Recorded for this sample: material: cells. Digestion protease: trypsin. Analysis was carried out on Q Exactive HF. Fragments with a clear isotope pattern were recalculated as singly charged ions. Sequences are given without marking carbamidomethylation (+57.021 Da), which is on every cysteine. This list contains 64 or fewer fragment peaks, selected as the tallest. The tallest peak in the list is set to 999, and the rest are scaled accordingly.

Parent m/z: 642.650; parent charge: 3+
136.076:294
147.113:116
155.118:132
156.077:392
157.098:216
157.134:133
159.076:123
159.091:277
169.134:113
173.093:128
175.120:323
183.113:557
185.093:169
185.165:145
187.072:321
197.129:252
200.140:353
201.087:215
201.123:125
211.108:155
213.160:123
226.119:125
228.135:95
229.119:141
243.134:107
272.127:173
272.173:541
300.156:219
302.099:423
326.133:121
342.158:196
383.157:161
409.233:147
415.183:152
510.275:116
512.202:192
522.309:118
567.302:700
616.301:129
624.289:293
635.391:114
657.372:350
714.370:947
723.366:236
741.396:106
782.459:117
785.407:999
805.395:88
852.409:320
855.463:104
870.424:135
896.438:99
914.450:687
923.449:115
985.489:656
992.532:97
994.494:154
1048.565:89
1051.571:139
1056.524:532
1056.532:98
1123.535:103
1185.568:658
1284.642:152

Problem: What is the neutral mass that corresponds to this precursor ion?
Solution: First m/z − 1.00728, then × 3: 1924.928 Da.

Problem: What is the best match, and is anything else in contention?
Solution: QVDGELVEAAEAFGTHPR
Est. probability: 99%
Alternatives: nothing close

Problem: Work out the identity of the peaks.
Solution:
internal GT	159.08
internal EA-CO	173.09
y1	175.12
internal LV-CO	185.17
internal GE	187.07
a2	200.14
internal EA	201.09
internal VE-CO	201.12
b2-NH3	211.11
internal LV	213.16
b2	228.14
internal VE	229.12
internal EL	243.13
internal VDG	272.13
y2	272.17
internal GEL	300.16
internal DGE	302.10
b3-NH3	326.13
b4-NH3	383.16
y3	409.23
internal DGEL	415.18
y4	510.28
b5-NH3	512.20
y5	567.30
y6	714.37
b7-H2O	723.37
y7	785.41
b8-H2O	852.41
b8	870.42
y8-H2O	896.44
y8	914.45
b9-H2O	923.45
y9	985.49
b10-H2O	994.49
y10	1056.52
b11-H2O	1123.54
y11	1185.57
y12	1284.64

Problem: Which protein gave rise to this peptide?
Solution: Glycine betaine transport system permease protein OpuAB (opuAB2, A0ABY3Z9T1), residues 174 to 191.

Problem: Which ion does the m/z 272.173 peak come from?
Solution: m/z 272.173 = y2; the last 2 residues (PR), charge 1+.

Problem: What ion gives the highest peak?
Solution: For m/z 785.407, the assignment is y7: the last 7 residues (AFGTHPR), charge 1+.

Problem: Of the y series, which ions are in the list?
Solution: y1, y2, y3, y4, y5, y6, y7, y8, y9, y10, y11 and y12.